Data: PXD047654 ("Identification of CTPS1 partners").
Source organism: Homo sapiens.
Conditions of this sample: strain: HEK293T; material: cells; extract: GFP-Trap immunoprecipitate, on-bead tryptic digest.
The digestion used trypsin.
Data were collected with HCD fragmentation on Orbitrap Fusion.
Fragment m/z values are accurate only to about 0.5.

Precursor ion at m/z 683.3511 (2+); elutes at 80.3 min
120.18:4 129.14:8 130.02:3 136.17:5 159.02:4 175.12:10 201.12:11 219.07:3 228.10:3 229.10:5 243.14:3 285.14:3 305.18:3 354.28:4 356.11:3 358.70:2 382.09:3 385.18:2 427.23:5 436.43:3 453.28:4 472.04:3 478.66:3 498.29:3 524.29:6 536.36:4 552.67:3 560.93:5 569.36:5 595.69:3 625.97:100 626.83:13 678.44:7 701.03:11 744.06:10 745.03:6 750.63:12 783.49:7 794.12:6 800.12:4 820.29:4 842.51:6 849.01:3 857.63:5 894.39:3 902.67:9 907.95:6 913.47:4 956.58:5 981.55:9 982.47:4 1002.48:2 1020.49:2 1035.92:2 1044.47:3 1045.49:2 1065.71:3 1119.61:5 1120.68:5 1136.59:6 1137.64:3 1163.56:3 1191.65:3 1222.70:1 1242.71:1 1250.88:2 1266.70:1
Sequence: DIRSQIEAMFR
Confidence in the match: 99%
Next best: -
Modifications: none
Molecular formula: C58H96N18O18S
Theoretical neutral mass: 1364.6871 Da
Precursor mass error: +0.4 ppm
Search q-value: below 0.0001
Taxon: Homo sapiens
Fragment matches:
| m/z | ion |
|---|---|
| 120.18 | imm F |
| 175.12 | y1 |
| 201.12 | a2 |
| 229.10 | b2 |
| 305.18 | y2-17 |
| 385.18 | b3 |
| 453.28 | y3 |
| 524.29 | y4 |
| 569.36 | y9^2+ |
| 625.97 | y10^2+ |
| 842.51 | b7 |
| 894.39 | y7 |
| 913.47 | b8 |
| 981.55 | y8 |
| 982.47 | y8 isotope |
| 1044.47 | b9 |
| 1045.49 | b9 isotope |
| 1119.61 | y9-18 |
| 1163.56 | a10 |
| 1191.65 | b10 |